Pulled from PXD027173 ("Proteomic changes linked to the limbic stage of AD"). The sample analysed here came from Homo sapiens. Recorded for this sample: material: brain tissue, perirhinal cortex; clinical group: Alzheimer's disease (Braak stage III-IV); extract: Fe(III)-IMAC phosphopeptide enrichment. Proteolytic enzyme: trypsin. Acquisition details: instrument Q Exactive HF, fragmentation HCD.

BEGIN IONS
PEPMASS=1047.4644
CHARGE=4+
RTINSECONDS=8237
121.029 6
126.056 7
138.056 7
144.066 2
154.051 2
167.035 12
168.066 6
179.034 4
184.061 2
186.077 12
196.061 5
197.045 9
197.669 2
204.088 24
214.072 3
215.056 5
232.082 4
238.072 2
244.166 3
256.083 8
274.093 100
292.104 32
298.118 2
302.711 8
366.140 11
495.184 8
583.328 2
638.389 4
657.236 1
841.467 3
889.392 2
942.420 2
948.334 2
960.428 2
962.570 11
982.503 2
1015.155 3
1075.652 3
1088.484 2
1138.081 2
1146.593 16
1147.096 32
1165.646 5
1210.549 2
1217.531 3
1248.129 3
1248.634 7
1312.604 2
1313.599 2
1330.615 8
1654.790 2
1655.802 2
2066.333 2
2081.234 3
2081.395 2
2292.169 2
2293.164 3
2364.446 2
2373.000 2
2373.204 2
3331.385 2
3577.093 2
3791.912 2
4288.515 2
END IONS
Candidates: no peptide assigned
Neutral mass: 4185.828 Da